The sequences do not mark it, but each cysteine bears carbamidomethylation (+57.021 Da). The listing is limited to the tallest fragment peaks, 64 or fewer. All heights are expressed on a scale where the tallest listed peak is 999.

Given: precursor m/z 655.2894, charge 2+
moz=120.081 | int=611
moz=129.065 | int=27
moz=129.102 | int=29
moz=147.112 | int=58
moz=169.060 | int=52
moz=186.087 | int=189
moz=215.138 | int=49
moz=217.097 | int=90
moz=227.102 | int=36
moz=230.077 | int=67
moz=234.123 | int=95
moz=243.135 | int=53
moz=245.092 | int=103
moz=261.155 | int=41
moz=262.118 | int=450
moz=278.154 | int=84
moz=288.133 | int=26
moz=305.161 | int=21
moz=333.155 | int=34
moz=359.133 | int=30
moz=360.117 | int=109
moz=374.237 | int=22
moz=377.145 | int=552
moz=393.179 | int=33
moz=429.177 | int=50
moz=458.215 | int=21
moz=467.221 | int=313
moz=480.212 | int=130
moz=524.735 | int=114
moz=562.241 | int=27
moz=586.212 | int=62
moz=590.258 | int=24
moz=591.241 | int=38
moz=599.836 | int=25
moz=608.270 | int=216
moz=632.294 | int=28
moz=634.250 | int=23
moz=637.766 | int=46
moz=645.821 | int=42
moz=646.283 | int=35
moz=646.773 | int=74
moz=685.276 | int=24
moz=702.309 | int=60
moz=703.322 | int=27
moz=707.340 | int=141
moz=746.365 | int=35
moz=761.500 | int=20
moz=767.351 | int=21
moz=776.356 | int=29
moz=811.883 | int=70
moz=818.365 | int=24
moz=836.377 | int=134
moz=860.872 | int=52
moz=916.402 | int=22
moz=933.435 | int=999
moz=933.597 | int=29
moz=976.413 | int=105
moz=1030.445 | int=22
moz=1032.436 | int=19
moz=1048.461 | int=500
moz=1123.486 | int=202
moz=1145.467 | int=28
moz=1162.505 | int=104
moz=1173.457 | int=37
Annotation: 120.081 [imm. F]; 129.102 [y1-H2O]; 147.112 [y1]; 227.102 [internal PE]; 230.077 [internal ND]; 234.123 [a2]; 245.092 [b2-NH3]; 262.118 [b2]; 278.154 [y2]; 359.133 [b3-H2O]; 360.117 [b3-NH3]; 377.145 [b3]; 393.179 [y3]; 458.215 [y8-H2O(2+)]; 467.221 [y8(2+)]; 480.212 [y4]; 524.735 [y9(2+)]; 586.212 [b5-NH3]; 590.258 [y5-H2O]; 591.241 [y5-NH3]; 608.270 [y5]; 646.283 [p-H2O(2+)]; 646.773 [p-NH3(2+)]; 685.276 [b6-NH3]; 702.309 [b6]; 707.340 [y6]; 818.365 [y7-H2O]; 836.377 [y7]; 916.402 [y8-NH3]; 933.435 [y8]; 1030.445 [y9-H2O]; 1032.436 [b9]; 1048.461 [y9]; 1162.505 [y10]
Sequence: FNDPEVQSDMK
Estimated confidence: high, 99%
Could also be: none found
PTMs: none | Calculated mass: 1308.5656 Da | Mass error: -1.0 ppm | Intensity explained: 78% | Protein match: Probable heat shock protein ssa1 (ssa1, Q10265) | Protein's organism: Schizosaccharomyces pombe | Residues the ladder does not order: none
Probable second peptide in the scan: GQFDDDEQLGGK, charge 2, m/z 654.79; its peaks: 186.087 [b2]; 261.155 [y3]; 333.155 [b3]; 374.237 [y4]; 746.365 [y7]; 1123.486 [y10]

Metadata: The material is from Schizosaccharomyces pombe. The sample: strain: h- cwf28-TAP::KanMX4; genotype: Cwf28 C-terminally TAP-tagged; material: tandem affinity purification eluate from cells; treatment: bait: Cwf28-TAP; medium: YE + 5S, 32 °C; extract: tandem affinity purification, tryptic digest. The digest was prepared with trypsin. Which instrument and fragmentation? LTQ Orbitrap Elite and HCD.